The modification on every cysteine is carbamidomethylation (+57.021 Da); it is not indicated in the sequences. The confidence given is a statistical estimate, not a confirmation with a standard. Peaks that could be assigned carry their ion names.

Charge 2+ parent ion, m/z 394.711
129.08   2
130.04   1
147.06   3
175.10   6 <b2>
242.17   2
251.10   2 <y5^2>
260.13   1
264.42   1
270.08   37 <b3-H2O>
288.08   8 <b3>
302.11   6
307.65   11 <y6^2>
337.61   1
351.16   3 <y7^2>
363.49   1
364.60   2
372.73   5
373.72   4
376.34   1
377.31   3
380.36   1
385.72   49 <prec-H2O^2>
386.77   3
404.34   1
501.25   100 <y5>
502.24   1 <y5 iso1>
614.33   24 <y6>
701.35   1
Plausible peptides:
* SSIPAADK, 0.99
Modifications: none
Elemental formula: C33H57N9O13
Matched intensity: 86%
Bonds covered: 3 of 7
Protein's organism: Bacillus subtilis
Observed mass: 787.407 Da

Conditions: Species of origin: Bacillus subtilis subsp. subtilis str. 168. Conditions of this sample: strain: 168 trp+; material: cells; extract: Lys-C digest; method: LTQ Orbitrap Elite, CID. The peptide ions were fragmented by CID. Low-resolution MS/MS; allow 0.5 m/z on fragment masses.